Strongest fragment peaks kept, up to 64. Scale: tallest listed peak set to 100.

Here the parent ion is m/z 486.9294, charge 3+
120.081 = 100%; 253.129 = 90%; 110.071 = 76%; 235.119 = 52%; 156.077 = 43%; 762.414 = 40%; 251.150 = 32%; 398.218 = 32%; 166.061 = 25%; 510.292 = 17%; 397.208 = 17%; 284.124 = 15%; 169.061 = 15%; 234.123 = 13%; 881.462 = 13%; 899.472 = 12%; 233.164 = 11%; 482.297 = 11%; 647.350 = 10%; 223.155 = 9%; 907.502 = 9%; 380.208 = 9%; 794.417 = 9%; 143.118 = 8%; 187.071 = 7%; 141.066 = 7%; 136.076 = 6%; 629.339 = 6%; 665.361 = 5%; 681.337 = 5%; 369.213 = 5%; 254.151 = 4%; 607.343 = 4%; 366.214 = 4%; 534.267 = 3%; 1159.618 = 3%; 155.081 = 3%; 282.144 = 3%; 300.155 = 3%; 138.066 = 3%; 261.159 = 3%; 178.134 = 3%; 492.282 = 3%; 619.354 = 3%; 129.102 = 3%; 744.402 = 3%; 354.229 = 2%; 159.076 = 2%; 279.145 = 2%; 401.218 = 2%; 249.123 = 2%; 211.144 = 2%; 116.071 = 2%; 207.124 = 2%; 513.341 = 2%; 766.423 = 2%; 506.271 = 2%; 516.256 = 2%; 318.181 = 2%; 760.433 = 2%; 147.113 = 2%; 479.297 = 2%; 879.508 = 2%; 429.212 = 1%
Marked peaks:
110.07  immonium H
120.08  immonium F
138.07  y(1)-H2O
155.08  int. PG
156.08  y(1)
159.08  a(2)
169.06  b(2)-H2O
187.07  b(2)
211.14  int. LP
223.16  int. IH-CO
233.16  int. LF-CO
235.12  y(2)-H2O
251.15  int. IH
253.13  y(2)
261.16  int. LF
282.14  b(3)-H2O
284.12  int. PGE
300.16  b(3)
318.18  int. GLF
366.21  y(3)
397.21  int. PGEL
398.22  int. FIH
429.21  b(4)-H2O
479.30  y(4)
510.29  int. PGELL
607.34  int. PGELLP
647.35  y(6)-H2O
665.36  y(6)
744.40  y(7)-H2O
762.41  y(7)
766.42  a(7)
794.42  b(7)
881.46  y(8)-H2O
899.47  y(8)
1159.62  y(10)
Top candidate: EGLFIHPGELLPH
Est. probability: 0.99
Modifications: none | Calculated mass: 1457.7667 Da | Share of listed intensity explained: 82% | Measured neutral mass: 1457.766 Da | Termini: one end was not made by the enzyme | Residues the ladder does not order: E1-G2, F4-I5, G8-E9

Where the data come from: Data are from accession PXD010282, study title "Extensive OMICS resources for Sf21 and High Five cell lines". The study covers Spodoptera frugiperda and Trichoplusia ni. The sample: strain: Sf21; material: cells; extract: tryptic peptides, high pH reversed-phase prefractionated; method: MaxQuant Andromeda peak list, HCD FTMS. Digestion was done with trypsin. Peaks come from MaxQuant's processed lists, in which most multiply charged fragments are given as 1+.